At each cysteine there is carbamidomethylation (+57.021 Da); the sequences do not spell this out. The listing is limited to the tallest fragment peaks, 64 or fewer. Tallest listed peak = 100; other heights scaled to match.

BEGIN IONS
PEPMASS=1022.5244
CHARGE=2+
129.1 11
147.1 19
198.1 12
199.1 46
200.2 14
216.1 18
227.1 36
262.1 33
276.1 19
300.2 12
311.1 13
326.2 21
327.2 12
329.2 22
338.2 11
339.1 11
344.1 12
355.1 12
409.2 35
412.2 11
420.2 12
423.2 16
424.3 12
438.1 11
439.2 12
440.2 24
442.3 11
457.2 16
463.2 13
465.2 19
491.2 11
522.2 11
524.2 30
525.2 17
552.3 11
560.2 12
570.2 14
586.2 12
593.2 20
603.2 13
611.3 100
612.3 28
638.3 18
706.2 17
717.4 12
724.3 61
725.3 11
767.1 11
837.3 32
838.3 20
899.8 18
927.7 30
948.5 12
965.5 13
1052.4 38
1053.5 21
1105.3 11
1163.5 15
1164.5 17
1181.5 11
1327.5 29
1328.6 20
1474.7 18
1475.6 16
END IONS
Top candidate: LLAGSQFFQSQLISDFDK, secure
PTMs: none
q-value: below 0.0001
Protein match: Methylenetetrahydrofolate reductase (Tery_4692, Q10VR8)
Neutral mass: 2043.034 Da
Interpreted peaks:
147.1  y1
262.1  y2
409.2  y3
524.2  y4
611.3  y5
724.3  y6
837.3  y7
965.5  y8
1052.4  y9
1327.5  y11
1474.7  y12
227.1  b2
355.1  b4
442.3  b5
570.2  b6
717.4  b7
129.1  y1-H2O
593.2  y5-H2O
706.2  y6-H2O
948.5  y8-NH3
1163.5  y10-NH3
552.3  b6-H2O
199.1  a2
612.3  y5 isotope
725.3  y6 isotope
838.3  y7 isotope
1053.5  y9 isotope
1328.6  y11 isotope
1475.6  y12 isotope

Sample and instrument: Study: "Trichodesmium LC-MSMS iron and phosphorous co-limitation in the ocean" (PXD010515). In terms of species, the sample is from Trichodesmium erythraeum IMS101. Experimental condition: strain: IMS101. Peptides were produced with trypsin as the protease. Instrument | Orbitrap Fusion. Fragment masses are of low resolution, good to about 0.5 m/z.